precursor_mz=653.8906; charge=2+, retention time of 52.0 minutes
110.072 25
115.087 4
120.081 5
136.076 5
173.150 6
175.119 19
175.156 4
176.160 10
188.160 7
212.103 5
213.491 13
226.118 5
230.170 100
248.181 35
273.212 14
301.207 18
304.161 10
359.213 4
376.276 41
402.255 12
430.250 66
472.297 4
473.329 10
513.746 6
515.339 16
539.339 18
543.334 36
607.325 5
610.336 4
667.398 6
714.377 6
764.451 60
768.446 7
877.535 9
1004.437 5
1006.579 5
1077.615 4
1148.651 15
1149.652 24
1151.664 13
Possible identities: {"[TMT6plex]-AELPQYK[TMT6plex]": "99%"}
Formula: C55[13C]8H101N11[15N]2O16
Mass error: -2.4 ppm
Bond coverage: 6 of 6
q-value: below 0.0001
Protein match: Myozenin 1 (MYOZ1, F6YGN8)
Position in protein: 202-208
Stretches of unproven order: none
Labelled peaks: 230.170 (whole tag), 430.250 (b2), 764.451 (y4), 376.276 (y1), 543.334 (b3), 301.207 (b1), 539.339 (y2), 515.339 (a3), 273.212 (a1), 402.255 (a2), 877.535 (y5), 768.446 (b5), 667.398 (y3), 1006.579 (y6), 226.118 (internal-PQ), 136.076 (imm. Y)

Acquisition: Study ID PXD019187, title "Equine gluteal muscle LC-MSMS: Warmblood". Sample origin: Equus caballus. Protein cleavage by trypsin. Instrument of acquisition: Q Exactive HF.